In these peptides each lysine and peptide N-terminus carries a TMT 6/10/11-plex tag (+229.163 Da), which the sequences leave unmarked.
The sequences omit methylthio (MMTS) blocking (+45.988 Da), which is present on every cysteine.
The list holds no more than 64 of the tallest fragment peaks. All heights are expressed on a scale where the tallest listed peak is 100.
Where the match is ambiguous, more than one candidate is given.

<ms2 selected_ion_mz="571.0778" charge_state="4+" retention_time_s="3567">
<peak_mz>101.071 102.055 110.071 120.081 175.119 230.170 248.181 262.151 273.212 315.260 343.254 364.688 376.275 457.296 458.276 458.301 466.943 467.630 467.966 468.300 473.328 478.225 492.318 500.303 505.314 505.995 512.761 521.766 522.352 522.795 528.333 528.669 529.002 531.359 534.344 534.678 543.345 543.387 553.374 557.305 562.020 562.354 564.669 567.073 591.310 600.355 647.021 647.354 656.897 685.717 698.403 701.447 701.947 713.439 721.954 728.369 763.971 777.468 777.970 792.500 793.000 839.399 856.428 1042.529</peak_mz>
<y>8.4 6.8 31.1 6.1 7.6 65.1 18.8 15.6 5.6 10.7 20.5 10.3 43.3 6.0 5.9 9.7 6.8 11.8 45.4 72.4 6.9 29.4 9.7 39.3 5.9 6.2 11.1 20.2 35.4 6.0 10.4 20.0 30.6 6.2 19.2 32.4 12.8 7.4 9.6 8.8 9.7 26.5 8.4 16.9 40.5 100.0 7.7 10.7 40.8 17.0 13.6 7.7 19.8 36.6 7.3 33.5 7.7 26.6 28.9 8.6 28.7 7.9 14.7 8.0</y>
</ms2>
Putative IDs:
#1 IPGKETDLLQHLSESR (confidence 99%)
PTMs: only the fixed ones | Precursor error: -1.0 ppm | Backbone bonds with an ion: 10 of 15 | Species: Mus musculus | Order taken from the database: P2-E5, T6-D7, S13-E14
Annotated peaks: b7++ (600.355); cleaved tag (230.170); b8++ (656.897); y5 (591.310); b9++ (713.439); y6 (728.369); imm(H) (110.071); y4 (478.225); b10++ isotope (777.970); b10++ (777.468); b1 (343.254); y2 (262.151); y7 (856.428); a1 (315.260); y15+++ isotope (647.354); y6++ (364.688); b5++ (492.318); imm(Q) (101.071); y7-NH3 (839.399); y15+++ (647.021); y1 (175.119); imm(E) (102.055)

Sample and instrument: The analysed material came from Mus musculus. The sample: strain: C57BL/6J; material: quadriceps muscle; extract: TiO2 phosphopeptide enrichment (acetyl-lysine flow-through); sex: female; mixed groups: young, aged, aged + Corylin, pooled reference. Proteolysis: trypsin. Mass spectrometer: Orbitrap Fusion Lumos.